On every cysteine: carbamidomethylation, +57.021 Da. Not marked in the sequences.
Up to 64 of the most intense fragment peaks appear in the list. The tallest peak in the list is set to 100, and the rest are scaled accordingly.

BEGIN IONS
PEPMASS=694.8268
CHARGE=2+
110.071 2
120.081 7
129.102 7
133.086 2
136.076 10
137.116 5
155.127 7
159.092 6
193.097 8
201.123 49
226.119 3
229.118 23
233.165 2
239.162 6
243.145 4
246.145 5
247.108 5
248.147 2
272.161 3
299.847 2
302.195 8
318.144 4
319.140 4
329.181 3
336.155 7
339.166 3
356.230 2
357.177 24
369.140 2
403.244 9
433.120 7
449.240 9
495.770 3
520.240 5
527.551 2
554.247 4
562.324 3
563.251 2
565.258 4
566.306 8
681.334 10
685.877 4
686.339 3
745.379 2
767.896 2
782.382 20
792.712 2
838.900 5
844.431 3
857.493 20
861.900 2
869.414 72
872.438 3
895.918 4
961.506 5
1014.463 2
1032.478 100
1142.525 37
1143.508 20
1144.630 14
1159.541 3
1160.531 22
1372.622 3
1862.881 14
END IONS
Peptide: DLQYSTDYTFK(+8)
Certainty: 0.99
PTMs: a heavy SILAC label on K11 | Elemental formula: C57[13C]6H89N11[15N]2O22 | Calculated monoisotopic mass: 1387.6387 Da | Share of listed intensity explained: 69% | Bonds covered: 9 of 10 | From protein: Receptor-type tyrosine-protein phosphatase C (PTPRC, P08575) | Protein positions: 543-553 | Protein's organism: Homo sapiens | Measured neutral mass: 1387.639 Da | Residues the ladder does not order: D1-L2
Fragment matches:
y1 155.127
y2 302.195
y3 403.244
y4 566.306
y5 681.334
y6 782.382
y7 869.414
y8 1032.478
y9 1160.531
b2 229.118
b3 357.177
b4 520.240
y1-H2O 137.116
y8-H2O 1014.463
y9-H2O 1142.525
y9-NH3 1143.508
b3-H2O 339.166
a2 201.123
a3 329.181
imm(F) 120.081
imm(Y) 136.076

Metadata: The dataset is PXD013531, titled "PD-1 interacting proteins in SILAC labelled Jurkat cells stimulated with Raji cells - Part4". Species sampled: Homo sapiens. Experimental condition: strain: Jurkat T cells with heavy-labelled Raji B cells; material: PD-1-OST affinity-purified complexes from cell lysate; extract: Strep-Tactin affinity purification. Enzymatic digestion was performed using trypsin. The instrument in this experiment was Orbitrap Fusion Lumos. Fragment m/z values are singly charged equivalents where a charge could be assigned, and as recorded otherwise.